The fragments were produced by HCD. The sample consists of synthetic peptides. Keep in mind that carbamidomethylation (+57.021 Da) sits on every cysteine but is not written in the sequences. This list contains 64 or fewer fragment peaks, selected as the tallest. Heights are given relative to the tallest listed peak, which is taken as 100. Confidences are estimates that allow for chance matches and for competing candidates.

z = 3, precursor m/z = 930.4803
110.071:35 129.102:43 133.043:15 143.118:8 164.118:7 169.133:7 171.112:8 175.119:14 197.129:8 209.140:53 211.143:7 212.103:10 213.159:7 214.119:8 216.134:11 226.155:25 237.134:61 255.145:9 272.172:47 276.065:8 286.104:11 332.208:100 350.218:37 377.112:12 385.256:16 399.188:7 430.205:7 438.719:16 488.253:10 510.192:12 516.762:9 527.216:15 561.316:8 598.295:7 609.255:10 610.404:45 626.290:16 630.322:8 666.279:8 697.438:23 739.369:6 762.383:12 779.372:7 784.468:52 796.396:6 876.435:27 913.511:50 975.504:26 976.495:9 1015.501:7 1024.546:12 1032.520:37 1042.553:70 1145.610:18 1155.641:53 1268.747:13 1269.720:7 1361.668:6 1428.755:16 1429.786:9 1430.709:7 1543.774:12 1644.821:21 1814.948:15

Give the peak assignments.
mz,ion
175.12,y1
272.17,y2
385.26,y3
610.40,y5
697.44,y6
784.47,y7
913.51,y8
1042.55,y9
1155.64,y10
1428.76,y12
1543.77,y13
1644.82,y14
1814.95,y16
237.13,b2
350.22,b3
561.32,b5
762.38,b7
876.44,b8
438.72,b8++
975.50,b9
488.25,b9++
1032.52,b10
516.76,b10++
1145.61,b11
1361.67,b13
255.15,y2-NH3
1024.55,y9-H2O
332.21,b3-H2O
430.21,b8-NH3++
1015.50,b10-NH3
209.14,a2
143.12,int GI-CO
171.11,int GI
211.14,int LP
212.10,int PN
213.16,int VL
214.12,int NV
226.16,int PK
276.07,int DC
377.11,int TDC
626.29,int PNSNNV
110.07,imm. H
133.04,imm. C(cam)

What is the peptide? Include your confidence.
HVLPNSNNVGITDCLLEESSPKLPR
Est. probability: 99%

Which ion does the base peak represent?
At m/z 332.208 the ion is b3-H2O, which denotes the first 3 residues (HVL), charge 1+ after loss of water.

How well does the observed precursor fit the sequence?
m/z calculated: 930.4799. Resulting error: +0.5 ppm.

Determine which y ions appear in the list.
y1, y2, y3, y5, y6, y7, y8, y9, y10, y12, y13, y14 and y16.

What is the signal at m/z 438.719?
The peak at m/z 438.719 is the ion b8++, which here means the first 8 residues (HVLPNSNN), charge 2+.